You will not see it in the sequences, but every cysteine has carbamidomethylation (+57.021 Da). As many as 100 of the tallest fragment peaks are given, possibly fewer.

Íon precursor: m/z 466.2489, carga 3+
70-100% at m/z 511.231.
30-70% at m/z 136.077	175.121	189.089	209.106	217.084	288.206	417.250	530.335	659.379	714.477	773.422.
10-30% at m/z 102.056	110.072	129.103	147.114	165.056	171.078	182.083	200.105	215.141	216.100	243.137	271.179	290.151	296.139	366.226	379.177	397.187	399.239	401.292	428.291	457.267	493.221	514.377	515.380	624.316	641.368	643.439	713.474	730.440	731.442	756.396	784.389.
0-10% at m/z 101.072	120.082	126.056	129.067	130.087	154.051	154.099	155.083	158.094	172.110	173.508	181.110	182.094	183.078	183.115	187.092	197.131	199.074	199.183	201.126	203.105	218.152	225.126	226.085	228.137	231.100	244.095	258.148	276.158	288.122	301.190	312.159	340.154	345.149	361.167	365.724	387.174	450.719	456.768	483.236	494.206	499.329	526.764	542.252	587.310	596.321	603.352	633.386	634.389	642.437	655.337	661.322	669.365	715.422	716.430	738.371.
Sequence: HASTNINELEIR
Assignment confidence: 99%
Other candidates: none in contention
Modifications: none
Formula: C58H97N19O21
Calculated monoisotopic mass: 1395.7106 Da
Matched intensity: 55%
Cleavages seen: 10 of 11
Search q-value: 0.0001
Fragment matches:
| m/z | ion |
|---|---|
| 511.231 | b5 |
| 417.250 | y3 |
| 288.206 | y2 |
| 773.422 | y6 |
| 530.335 | y4 |
| 209.106 | b2 |
| 175.121 | y1 |
| 659.379 | y5 |
| 189.089 | int(ST) |
| 493.221 | b5-H2O |
| 110.072 | immonium H |
| 624.316 | b6 |
| 756.396 | y6-NH3 |
| 379.177 | b4-H2O |
| 397.187 | b4 |
| 216.100 | int(TN) |
| 102.056 | immonium E |
| 215.141 | int(EL-CO) |
| 243.137 | int(EL) |
| 171.078 | int(ST-H2O) |
| 399.239 | y3-H2O |
| 641.368 | y5-H2O |
| 271.179 | y2-NH3 |
| 296.139 | b3 |
| 181.110 | a2 |
| 158.094 | y1-NH3 |
| 244.095 | int(NE) |
| 483.236 | a5 |
| 596.321 | a6 |
| 226.085 | int(NE-H2O) |
| 361.167 | b7-NH3 2+ |
| 494.206 | b5-NH3 |
| 228.137 | int(NI) |
| 225.126 | int(EL-H2O) |
Probable second peptide in the scan: SEAQIILR (2+), giving b2 217.084, b3 288.122, y3 401.292, y4 514.377, y5 642.437, y6 713.474

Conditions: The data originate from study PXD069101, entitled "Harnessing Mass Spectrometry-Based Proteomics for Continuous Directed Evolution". Sample from Saccharomyces cerevisiae. Recorded for this sample: method: nano C18 LC, Orbitrap Fusion DDA, label-free. The sample was digested using trypsin. Which fragmentation method? HCD.